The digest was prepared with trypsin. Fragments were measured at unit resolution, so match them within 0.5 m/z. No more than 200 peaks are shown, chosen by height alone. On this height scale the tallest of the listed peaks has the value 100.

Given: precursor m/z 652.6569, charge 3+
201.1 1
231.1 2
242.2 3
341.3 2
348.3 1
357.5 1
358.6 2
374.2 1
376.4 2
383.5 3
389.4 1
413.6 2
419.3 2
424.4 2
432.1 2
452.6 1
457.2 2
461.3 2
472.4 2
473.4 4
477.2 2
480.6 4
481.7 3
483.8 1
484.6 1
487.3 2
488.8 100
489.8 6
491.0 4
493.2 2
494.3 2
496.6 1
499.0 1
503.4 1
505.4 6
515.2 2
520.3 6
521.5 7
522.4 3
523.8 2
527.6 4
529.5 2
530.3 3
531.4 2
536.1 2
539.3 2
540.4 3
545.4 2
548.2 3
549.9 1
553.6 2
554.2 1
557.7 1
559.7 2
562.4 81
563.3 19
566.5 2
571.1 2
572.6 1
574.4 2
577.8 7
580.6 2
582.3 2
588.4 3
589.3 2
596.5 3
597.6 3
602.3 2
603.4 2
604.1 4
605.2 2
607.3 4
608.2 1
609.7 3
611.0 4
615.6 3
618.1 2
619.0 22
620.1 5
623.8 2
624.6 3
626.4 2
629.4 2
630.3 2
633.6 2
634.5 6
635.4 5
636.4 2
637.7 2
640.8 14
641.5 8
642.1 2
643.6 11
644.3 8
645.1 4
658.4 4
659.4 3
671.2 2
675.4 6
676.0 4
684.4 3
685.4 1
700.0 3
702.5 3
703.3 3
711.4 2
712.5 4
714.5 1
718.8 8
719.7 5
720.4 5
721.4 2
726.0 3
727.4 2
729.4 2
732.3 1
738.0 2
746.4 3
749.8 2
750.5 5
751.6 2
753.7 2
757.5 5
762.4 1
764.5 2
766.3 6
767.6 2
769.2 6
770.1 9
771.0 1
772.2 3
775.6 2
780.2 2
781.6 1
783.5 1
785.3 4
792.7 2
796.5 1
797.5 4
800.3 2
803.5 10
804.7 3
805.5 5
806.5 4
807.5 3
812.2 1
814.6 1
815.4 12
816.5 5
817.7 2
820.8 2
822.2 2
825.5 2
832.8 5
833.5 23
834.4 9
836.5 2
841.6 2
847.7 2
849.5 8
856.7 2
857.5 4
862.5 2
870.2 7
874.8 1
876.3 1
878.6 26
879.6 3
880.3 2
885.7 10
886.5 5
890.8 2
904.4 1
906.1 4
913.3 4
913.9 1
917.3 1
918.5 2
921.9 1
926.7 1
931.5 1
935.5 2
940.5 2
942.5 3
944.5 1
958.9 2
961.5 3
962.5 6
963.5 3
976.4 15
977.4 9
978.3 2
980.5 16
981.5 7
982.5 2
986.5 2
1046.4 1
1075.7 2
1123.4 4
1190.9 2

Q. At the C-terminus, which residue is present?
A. Arginine, written R.

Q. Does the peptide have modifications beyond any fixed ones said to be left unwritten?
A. Yes, it is modified: oxidation on M13.

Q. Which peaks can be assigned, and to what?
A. b4+ at 419.3 | y8++ at 488.8 | b5+ at 520.3 | y9++ at 562.4 | b6+ at 607.3 | b6+ iso1 at 608.2 | y10++ at 619.0 | b12-H2O++ or b12-NH3++ at 644.3 | b7+ at 720.4 | b7+ iso1 at 721.4 | y6+ at 766.3 | b8-H2O+ at 815.4 | b8-H2O+ iso1 at 816.5 | b8+ at 833.5 | y15++ at 878.6 | y8+ at 976.4 | y8+ iso1 at 977.4 | b9+ at 980.5 | b9+ iso1 at 981.5 | y9+ at 1123.4

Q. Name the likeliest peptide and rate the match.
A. AEFATSLLFPLNM[Oxidation]ESNR (prob. 99%)

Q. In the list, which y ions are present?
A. y6, y8, y9, y10 and y15.

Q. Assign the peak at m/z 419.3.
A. m/z 419.3 is assigned as b4+, that is, the first 4 residues (AEFA), charge 1+.

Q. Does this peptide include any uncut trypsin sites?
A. Missed sites: 0.